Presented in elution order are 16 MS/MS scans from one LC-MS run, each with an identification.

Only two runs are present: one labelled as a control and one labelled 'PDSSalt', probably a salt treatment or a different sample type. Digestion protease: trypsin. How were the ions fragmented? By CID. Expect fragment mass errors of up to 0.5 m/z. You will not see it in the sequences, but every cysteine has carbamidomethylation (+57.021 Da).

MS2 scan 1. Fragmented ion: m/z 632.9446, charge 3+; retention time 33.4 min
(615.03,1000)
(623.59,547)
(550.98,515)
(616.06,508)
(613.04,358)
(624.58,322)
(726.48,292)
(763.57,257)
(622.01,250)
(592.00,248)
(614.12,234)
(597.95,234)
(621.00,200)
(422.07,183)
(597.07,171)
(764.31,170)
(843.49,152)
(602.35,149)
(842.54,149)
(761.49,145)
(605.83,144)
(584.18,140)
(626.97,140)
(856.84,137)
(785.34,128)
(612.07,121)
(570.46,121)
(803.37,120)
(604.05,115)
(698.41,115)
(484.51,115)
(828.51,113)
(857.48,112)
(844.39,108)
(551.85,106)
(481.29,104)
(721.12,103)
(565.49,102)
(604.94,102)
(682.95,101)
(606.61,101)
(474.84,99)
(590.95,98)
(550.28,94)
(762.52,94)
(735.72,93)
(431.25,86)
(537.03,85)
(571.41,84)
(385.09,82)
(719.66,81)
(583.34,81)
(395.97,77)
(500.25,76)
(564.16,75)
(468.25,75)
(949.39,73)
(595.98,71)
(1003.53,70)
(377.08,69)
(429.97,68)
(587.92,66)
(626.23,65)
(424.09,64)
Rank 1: SPGEYTQGEYSPSHAMR (highly likely)
Backbone bonds with an ion: 6 of 16; Order taken from the database: S1-P2, E4-E9, P12-H14, A15-R17
Marked peaks: 377.08 -> y3 | 698.41 -> y6 | 785.34 -> y7 | 474.84 -> y8++ | 828.51 -> y14++ | 856.84 -> y15++ | 949.39 -> b9

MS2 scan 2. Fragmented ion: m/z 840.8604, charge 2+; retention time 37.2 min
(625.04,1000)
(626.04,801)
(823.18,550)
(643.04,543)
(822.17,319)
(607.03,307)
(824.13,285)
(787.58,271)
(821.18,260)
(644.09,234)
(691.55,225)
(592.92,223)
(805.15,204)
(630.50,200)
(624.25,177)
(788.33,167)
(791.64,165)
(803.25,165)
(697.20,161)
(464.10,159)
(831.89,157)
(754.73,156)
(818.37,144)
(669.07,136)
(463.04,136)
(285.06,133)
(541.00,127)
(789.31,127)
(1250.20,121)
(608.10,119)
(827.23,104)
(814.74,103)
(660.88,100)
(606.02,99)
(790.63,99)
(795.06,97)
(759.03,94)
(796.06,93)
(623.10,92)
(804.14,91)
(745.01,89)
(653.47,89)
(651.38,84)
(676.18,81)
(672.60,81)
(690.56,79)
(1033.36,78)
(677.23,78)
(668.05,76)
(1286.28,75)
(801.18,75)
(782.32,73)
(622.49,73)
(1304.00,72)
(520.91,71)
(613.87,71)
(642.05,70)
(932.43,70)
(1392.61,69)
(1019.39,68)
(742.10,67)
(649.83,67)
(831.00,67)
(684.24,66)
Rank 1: [Acetyl]-MDSGGGDSSGSAGAAAAAAK (almost certain)
Backbone bonds with an ion: 6 of 19; Order taken from the database: M1-S3, G5-D7, S9-G10, S11-A12, G13-K20
Marked peaks: 630.50 -> y8 | 788.33 -> y10 | 932.43 -> y12 | 1019.39 -> y13 | 625.04 -> y16++ | 653.47 -> y17++ | 684.24 -> y9-NH3 | 818.37 -> b9-H2O | 1033.36 -> b12-H2O | 831.89 -> prec-H2O++

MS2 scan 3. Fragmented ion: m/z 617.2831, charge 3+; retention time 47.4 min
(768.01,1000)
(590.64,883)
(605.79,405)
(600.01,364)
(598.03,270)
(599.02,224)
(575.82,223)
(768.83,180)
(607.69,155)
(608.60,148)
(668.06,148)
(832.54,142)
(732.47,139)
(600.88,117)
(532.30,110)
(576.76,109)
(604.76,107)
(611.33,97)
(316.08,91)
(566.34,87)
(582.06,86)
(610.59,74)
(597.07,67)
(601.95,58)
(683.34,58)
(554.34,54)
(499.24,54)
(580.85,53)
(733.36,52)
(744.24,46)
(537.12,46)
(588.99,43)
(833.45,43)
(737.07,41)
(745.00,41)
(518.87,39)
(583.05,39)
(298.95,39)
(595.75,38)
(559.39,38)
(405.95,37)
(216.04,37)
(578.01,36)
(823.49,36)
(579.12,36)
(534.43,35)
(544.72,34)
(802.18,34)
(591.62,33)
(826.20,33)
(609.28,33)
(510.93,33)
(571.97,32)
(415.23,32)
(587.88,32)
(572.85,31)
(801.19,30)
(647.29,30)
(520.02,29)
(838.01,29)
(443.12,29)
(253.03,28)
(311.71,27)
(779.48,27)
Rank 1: WEAELASPNDDGFDRK (almost certain)
Backbone bonds with an ion: 6 of 15; Order taken from the database: L5-A6, P8-K16
Marked peaks: 532.30 -> y9++ | 575.82 -> y10++ | 668.06 -> y12++ | 732.47 -> y13++ | 768.01 -> y14++ | 832.54 -> y15++ | 316.08 -> b2 | 605.79 -> b11-H2O++

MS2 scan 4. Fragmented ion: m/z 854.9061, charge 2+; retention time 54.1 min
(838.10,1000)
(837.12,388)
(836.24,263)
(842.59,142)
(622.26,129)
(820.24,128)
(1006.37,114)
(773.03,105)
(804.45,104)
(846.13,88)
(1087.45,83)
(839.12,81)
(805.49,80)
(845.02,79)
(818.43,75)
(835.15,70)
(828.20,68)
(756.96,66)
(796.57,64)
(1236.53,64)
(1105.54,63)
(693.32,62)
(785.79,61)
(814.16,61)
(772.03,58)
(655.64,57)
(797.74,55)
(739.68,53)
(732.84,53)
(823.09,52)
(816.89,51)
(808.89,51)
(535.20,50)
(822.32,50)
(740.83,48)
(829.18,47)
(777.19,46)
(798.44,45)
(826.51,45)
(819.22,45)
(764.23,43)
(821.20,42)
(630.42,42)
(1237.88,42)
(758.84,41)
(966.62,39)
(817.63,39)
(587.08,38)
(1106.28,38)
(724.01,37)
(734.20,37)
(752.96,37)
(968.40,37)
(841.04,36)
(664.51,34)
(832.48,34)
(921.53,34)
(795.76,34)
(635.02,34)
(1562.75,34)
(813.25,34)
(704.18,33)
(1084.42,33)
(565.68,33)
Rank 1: MVEIMVNQAASCDLK (highly likely)
Backbone bonds with an ion: 8 of 14; Order taken from the database: M1-I4, N7-Q8, C12-L14
Marked peaks: 535.20 -> y4 | 622.26 -> y5 | 693.32 -> y6 | 764.23 -> y7 | 1006.37 -> y9 | 1105.54 -> y10 | 1236.53 -> y11 | 1087.45 -> b10 | 1562.75 -> b14 | 846.13 -> prec-H2O++

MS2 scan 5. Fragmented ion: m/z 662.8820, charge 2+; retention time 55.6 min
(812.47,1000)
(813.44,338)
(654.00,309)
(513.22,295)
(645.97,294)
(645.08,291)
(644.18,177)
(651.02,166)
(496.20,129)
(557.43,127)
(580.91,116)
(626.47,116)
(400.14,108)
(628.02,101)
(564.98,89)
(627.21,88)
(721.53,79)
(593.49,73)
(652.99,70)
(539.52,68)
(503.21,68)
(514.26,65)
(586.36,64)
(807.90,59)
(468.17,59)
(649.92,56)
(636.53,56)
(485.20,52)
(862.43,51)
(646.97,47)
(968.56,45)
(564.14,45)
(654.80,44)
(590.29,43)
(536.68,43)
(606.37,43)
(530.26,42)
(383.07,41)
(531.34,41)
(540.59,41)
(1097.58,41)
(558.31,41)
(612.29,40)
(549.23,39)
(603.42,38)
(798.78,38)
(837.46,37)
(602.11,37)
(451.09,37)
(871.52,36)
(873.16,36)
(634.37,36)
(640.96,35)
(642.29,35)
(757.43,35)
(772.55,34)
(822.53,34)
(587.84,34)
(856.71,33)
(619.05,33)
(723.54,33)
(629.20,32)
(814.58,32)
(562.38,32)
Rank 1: INEGVPLVNLTR (almost certain)
Backbone bonds with an ion: 4 of 11; Order taken from the database: I1-N2, G4-V5, P6-V8, N9-R12
Marked peaks: 503.21 -> y4 | 812.47 -> y7 | 968.56 -> y9 | 1097.58 -> y10 | 513.22 -> b5 | 822.53 -> b8 | 496.20 -> b5-NH3 | 654.00 -> prec-H2O++ | 514.26 -> b5 isotope | 813.44 -> y7 isotope

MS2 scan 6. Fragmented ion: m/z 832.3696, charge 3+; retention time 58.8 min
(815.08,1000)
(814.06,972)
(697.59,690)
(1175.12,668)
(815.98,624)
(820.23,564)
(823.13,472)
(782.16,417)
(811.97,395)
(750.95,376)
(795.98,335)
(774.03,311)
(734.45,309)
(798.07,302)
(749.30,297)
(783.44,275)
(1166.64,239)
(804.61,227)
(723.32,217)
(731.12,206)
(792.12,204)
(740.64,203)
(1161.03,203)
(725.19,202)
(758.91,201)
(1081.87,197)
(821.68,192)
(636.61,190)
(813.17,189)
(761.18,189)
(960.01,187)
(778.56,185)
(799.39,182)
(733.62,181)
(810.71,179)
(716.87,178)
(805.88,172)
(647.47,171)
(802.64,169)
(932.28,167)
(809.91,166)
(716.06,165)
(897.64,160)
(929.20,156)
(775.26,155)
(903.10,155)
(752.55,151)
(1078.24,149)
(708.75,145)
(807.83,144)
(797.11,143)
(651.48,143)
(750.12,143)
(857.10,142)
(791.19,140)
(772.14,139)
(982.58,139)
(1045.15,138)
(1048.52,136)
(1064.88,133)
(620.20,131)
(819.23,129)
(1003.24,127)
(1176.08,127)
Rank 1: DIANYNQLDNQEEAQEETGWK (highly likely)
Backbone bonds with an ion: 8 of 20; Order taken from the database: D1-Y5, D9-A14, E17-W20
Marked peaks: 620.20 -> y5 | 749.30 -> y6 | 782.16 -> y13++ | 903.10 -> y15++ | 960.01 -> y16++ | 819.23 -> b7 | 809.91 -> b14++ | 1175.12 -> b20++ | 750.12 -> y6 isotope

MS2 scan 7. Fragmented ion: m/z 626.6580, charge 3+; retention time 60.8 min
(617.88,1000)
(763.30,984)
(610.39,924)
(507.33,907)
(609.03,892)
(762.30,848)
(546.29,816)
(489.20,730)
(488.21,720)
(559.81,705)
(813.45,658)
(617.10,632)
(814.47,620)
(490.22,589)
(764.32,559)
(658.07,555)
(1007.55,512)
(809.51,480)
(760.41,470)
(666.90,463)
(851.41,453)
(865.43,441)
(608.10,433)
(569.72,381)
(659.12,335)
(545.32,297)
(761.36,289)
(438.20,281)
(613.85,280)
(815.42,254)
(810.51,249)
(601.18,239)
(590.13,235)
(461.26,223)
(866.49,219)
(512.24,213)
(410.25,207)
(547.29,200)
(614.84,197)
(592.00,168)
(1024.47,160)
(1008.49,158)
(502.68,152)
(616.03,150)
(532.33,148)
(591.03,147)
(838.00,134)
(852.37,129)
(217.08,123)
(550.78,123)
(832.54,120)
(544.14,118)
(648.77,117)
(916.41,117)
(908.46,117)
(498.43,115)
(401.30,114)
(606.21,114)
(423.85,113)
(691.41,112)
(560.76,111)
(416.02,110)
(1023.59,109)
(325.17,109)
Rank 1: SLDDHSPLPGVTLGDIGGK (almost certain)
Backbone bonds with an ion: 8 of 18; Order taken from the database: S1-L8, G10-V11, D15-I16, G18-K19
Marked peaks: 489.20 -> y5 | 546.29 -> y6 | 760.41 -> y8 | 916.41 -> y10 | 507.33 -> y11++ | 865.43 -> b8 | 559.81 -> b11++ | 610.39 -> b12++ | 666.90 -> b13++ | 809.51 -> b16++ | 838.00 -> b17++ | 498.43 -> y11-H2O++ | 550.78 -> b11-H2O++ | 547.29 -> y6 isotope | 761.36 -> y8 isotope

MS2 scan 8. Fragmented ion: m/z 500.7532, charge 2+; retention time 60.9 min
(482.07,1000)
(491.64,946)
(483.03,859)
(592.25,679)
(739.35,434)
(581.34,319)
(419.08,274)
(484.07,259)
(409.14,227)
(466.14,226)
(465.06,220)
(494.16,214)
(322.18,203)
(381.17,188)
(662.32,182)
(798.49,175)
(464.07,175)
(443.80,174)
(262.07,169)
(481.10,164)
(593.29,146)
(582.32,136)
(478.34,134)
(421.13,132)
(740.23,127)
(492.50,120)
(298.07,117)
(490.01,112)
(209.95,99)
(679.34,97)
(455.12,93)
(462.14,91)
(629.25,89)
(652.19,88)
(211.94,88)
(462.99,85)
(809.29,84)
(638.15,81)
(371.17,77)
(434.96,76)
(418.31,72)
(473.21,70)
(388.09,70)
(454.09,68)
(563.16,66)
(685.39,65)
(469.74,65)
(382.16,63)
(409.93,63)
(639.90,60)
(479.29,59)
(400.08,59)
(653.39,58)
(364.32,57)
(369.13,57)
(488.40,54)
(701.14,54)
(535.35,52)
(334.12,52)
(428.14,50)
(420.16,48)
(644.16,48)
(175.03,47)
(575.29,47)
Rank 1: GGFFGNVFR (almost certain)
Backbone bonds with an ion: 7 of 8; Order taken from the database: none
Marked peaks: 175.03 -> y1 | 322.18 -> y2 | 421.13 -> y3 | 535.35 -> y4 | 592.25 -> y5 | 739.35 -> y6 | 443.80 -> y7++ | 262.07 -> b3 | 409.14 -> b4 | 466.14 -> b5 | 679.34 -> b7 | 575.29 -> y5-NH3 | 563.16 -> b6-NH3 | 662.32 -> b7-NH3 | 809.29 -> b8-NH3 | 381.17 -> a4 | 491.64 -> prec-H2O++ | 593.29 -> y5 isotope | 740.23 -> y6 isotope

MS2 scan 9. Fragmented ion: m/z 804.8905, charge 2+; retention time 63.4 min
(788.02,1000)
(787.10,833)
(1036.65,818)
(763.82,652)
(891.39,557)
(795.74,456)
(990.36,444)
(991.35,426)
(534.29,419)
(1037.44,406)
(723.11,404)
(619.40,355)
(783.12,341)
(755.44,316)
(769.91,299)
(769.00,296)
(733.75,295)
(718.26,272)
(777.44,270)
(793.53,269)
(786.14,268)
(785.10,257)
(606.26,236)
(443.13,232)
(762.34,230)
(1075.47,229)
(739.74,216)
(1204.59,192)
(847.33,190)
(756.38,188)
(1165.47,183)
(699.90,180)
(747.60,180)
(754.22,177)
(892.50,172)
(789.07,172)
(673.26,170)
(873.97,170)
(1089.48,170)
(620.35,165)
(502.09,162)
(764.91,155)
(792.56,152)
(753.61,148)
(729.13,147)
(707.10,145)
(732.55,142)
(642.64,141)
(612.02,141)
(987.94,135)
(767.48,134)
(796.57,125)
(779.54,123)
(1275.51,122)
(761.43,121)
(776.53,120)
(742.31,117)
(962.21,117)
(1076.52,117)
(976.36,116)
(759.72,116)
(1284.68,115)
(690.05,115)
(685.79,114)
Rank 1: LGYADVVEEVSAGDGK (almost certain)
Backbone bonds with an ion: 8 of 15; Order taken from the database: L1-Y3, S11-K16
Marked peaks: 534.29 -> y6 | 762.34 -> y8 | 891.39 -> y9 | 990.36 -> y10 | 1089.48 -> y11 | 1204.59 -> y12 | 1275.51 -> y13 | 619.40 -> b6 | 718.26 -> b7 | 847.33 -> b8 | 976.36 -> b9 | 1075.47 -> b10 | 502.09 -> b5-H2O | 795.74 -> prec-H2O++ | 620.35 -> b6 isotope | 892.50 -> y9 isotope | 1076.52 -> b10 isotope

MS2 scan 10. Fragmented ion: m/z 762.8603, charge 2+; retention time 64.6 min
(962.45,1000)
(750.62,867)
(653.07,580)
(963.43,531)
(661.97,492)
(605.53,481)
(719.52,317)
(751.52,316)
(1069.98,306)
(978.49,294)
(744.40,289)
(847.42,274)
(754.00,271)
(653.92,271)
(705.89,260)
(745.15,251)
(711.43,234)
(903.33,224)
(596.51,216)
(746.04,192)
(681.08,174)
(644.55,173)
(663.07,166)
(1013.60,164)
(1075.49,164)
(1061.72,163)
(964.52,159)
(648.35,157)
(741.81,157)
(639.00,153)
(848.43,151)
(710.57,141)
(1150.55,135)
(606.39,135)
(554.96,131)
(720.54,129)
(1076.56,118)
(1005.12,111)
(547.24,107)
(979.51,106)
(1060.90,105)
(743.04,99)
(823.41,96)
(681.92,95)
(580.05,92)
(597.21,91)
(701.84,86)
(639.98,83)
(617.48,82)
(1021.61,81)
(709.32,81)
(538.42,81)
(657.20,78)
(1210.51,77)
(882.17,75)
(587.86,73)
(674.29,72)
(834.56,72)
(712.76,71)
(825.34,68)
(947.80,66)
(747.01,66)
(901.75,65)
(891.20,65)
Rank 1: NPYGDPVAMLEYR (highly likely)
Backbone bonds with an ion: 4 of 12; Order taken from the database: P2-Y3, G4-D5, P6-A8, M9-R13
Marked peaks: 711.43 -> y5 | 978.49 -> y8 | 1150.55 -> y10 | 705.89 -> y12++ | 547.24 -> b5 | 754.00 -> prec-H2O++ | 979.51 -> y8 isotope

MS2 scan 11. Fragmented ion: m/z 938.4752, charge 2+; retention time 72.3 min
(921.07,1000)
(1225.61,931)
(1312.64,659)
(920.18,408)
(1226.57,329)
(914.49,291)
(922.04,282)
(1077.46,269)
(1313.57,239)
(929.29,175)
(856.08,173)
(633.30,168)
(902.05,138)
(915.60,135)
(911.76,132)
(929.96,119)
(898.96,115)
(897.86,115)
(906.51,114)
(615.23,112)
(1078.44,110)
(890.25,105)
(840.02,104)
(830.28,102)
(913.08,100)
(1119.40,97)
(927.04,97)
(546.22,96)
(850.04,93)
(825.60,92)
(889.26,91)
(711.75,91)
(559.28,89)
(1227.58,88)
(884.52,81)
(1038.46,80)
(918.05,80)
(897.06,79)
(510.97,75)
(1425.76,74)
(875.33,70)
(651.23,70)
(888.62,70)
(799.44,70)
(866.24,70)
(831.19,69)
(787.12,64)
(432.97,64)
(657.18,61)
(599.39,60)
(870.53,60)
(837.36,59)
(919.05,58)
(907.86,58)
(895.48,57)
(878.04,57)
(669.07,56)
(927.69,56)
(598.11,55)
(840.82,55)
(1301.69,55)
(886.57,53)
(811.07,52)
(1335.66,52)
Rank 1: ESSFLSPDVNLQELAAR (highly likely)
Backbone bonds with an ion: 6 of 16; Order taken from the database: E1-S3, P7-V9, N10-Q12, E13-R17
Marked peaks: 559.28 -> y5 | 914.49 -> y8 | 1225.61 -> y11 | 1312.64 -> y12 | 1425.76 -> y13 | 787.12 -> y14++ | 651.23 -> b6 | 432.97 -> b4-H2O | 546.22 -> b5-H2O | 633.30 -> b6-H2O | 929.29 -> prec-H2O++ | 915.60 -> y8 isotope | 1226.57 -> y11 isotope | 1313.57 -> y12 isotope

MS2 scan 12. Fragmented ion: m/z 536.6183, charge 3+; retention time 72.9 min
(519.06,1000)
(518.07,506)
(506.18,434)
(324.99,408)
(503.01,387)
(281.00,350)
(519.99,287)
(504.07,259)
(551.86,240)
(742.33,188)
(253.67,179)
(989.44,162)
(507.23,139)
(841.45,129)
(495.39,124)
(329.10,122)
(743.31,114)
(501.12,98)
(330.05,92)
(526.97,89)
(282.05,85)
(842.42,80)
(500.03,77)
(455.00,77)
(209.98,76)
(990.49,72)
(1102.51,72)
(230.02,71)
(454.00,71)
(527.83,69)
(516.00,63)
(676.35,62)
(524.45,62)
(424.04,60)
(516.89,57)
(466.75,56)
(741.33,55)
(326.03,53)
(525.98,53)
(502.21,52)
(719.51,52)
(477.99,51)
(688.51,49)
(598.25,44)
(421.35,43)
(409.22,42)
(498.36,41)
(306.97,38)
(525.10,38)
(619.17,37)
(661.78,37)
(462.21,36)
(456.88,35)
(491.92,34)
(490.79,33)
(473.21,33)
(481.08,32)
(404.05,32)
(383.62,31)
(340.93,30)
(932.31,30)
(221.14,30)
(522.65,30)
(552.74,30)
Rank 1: AVIELENYGLPFSR (highly likely)
Backbone bonds with an ion: 6 of 13; Order taken from the database: A1-V2, I3-E4, L5-Y8, F12-R14
Marked peaks: 409.22 -> y3 | 506.18 -> y4 | 253.67 -> y4++ | 676.35 -> y6 | 598.25 -> y10++ | 719.51 -> y12++ | 466.75 -> b8++ | 989.44 -> b9 | 495.39 -> b9++ | 1102.51 -> b10 | 551.86 -> b10++ | 507.23 -> y4 isotope | 990.49 -> b9 isotope

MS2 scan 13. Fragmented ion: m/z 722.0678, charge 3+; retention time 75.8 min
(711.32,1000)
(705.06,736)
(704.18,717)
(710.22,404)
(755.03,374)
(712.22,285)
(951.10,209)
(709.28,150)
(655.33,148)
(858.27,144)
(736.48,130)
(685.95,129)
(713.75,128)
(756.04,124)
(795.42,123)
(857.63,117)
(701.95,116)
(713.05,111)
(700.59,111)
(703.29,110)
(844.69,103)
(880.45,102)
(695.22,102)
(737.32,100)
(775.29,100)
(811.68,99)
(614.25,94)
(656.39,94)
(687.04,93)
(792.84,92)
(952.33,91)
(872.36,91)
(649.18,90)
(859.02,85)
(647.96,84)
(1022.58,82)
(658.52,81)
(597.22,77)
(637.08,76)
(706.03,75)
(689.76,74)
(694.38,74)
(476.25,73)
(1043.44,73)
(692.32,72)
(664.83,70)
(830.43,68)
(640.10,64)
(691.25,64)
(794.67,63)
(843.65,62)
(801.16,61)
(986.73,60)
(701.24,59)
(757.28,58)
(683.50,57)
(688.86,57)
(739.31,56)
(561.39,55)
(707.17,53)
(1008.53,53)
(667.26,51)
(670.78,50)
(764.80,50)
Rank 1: IAAGLIAGGVGAAVGNPADLAMVR (highly likely)
Backbone bonds with an ion: 6 of 23; Order taken from the database: I1-G8, G9-A13, G15-N16, D19-R24
Marked peaks: 704.18 -> y6 | 775.29 -> y7 | 872.36 -> y8 | 1043.44 -> y10 | 667.26 -> b8 | 1022.58 -> b13 | 561.39 -> b14++ | 695.22 -> b17++ | 649.18 -> b8-H2O | 880.45 -> b11 or b21++

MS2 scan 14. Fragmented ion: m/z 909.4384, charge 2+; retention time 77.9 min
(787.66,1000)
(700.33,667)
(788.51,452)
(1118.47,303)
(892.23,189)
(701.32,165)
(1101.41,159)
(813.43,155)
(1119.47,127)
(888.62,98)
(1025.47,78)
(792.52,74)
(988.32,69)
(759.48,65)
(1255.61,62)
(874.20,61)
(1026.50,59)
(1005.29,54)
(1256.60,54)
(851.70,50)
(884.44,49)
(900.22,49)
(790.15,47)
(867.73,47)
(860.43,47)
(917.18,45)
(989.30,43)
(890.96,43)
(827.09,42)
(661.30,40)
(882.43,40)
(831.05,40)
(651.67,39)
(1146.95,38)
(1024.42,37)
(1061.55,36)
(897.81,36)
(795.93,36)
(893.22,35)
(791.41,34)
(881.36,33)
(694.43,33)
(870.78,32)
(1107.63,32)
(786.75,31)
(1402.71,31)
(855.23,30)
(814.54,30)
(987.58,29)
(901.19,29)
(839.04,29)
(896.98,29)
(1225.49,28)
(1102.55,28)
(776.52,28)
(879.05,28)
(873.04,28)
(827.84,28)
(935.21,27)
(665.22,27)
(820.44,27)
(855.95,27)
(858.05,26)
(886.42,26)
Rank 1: DWNFNEQALPDDLIK (highly likely)
Backbone bonds with an ion: 5 of 14; Order taken from the database: D1-N3, N5-Q7, P10-K15
Marked peaks: 700.33 -> y6 | 813.43 -> y7 | 884.44 -> y8 | 1255.61 -> y11 | 1402.71 -> y12 | 1005.29 -> b8 | 1118.47 -> b9 | 988.32 -> b8-NH3 | 1101.41 -> b9-NH3 | 701.32 -> y6 isotope | 814.54 -> y7 isotope | 989.30 -> b8-NH3 isotope | 1102.55 -> b9-NH3 isotope | 1119.47 -> b9 isotope | 1256.60 -> y11 isotope

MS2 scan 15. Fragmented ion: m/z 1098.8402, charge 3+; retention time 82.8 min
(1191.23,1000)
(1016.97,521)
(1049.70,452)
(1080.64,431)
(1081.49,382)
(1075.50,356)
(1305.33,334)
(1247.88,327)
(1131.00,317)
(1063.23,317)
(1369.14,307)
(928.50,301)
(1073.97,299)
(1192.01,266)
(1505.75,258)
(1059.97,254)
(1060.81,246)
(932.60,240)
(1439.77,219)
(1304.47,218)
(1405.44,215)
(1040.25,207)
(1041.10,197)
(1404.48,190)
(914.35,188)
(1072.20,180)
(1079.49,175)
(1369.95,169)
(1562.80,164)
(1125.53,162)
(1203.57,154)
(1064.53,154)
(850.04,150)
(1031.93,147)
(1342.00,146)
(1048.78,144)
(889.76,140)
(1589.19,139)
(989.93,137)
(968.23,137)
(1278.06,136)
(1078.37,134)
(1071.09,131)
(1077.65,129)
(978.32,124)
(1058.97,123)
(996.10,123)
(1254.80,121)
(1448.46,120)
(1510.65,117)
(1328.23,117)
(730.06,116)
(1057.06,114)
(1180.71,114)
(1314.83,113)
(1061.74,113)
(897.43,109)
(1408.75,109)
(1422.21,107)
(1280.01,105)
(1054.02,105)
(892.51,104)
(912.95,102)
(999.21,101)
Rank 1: VANDSAENIMMNVSEEELYNLPTAEFAHR (highly likely)
Backbone bonds with an ion: 12 of 28; Order taken from the database: V1-A2, N12-E17, L18-L21, P22-R29
Marked peaks: 928.50 -> y8 | 1059.97 -> y18++ | 1125.53 -> y19++ | 1191.23 -> y20++ | 1247.88 -> y21++ | 1304.47 -> y22++ | 1369.14 -> y23++ | 1404.48 -> y24++ | 1448.46 -> y25++ | 1505.75 -> y26++ | 1562.80 -> y27++ | 914.35 -> b9 | 932.60 -> b17++ | 897.43 -> b9-NH3

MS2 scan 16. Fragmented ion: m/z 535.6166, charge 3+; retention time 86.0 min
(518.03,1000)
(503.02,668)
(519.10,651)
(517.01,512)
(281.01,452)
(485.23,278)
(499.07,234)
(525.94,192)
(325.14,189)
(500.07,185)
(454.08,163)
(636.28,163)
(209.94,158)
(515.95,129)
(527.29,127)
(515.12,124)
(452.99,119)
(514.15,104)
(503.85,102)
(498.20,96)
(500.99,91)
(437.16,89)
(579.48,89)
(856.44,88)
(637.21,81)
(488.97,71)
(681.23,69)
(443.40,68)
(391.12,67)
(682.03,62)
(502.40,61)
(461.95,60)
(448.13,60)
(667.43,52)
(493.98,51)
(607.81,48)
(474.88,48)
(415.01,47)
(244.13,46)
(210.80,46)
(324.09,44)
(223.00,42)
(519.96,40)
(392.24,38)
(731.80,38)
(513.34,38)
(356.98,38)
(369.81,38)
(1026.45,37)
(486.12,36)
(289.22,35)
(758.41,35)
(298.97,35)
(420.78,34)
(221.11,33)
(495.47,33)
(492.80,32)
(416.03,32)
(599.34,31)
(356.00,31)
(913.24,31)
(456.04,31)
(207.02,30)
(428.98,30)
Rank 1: AADLDIASVLGMGFPK (highly likely)
Backbone bonds with an ion: 8 of 15; Order taken from the database: D3-I6, A7-V9, P15-K16
Marked peaks: 244.13 -> y2 | 391.12 -> y3 | 448.13 -> y4 | 636.28 -> y6 | 731.80 -> y14++ | 599.34 -> b6 | 856.44 -> b9 | 485.23 -> b10++ | 1026.45 -> b11 | 514.15 -> b11++ | 607.81 -> b13++ | 579.48 -> b12++ or y5 | 637.21 -> y6 isotope